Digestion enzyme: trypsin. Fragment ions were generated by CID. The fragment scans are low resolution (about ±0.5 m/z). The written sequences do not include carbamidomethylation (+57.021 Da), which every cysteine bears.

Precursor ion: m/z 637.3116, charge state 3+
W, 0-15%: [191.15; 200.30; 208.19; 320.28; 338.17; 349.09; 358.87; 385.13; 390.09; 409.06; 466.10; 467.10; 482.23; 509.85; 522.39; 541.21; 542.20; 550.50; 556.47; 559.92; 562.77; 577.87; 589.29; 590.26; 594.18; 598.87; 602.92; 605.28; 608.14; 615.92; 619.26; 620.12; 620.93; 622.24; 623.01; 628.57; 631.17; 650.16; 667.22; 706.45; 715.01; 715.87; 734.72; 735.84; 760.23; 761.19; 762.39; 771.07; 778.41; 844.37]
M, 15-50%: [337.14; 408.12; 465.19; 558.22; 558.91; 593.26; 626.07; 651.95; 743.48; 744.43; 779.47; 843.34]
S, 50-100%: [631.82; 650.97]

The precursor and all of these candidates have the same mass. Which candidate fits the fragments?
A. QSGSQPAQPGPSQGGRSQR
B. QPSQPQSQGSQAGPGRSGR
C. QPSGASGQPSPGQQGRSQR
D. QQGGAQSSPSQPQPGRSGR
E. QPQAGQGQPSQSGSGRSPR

Answer: E
Matched b and y ions: 3 for A, 3 for B, 8 for C, 2 for D and 12 for E.

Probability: 99%
Fragment assignments:
337.14: b3-NH3+
408.12: b4-NH3+
465.19: b5-NH3+
466.10: b5-NH3+ isotope
482.23: b5+
509.85: y10++
558.22: y11++
593.26: b6-NH3+
594.18: b6-NH3+ isotope
650.97: y13++
667.22: b7+
715.01: y14++
743.48: y15++
778.41: b8-NH3+
843.34: y17++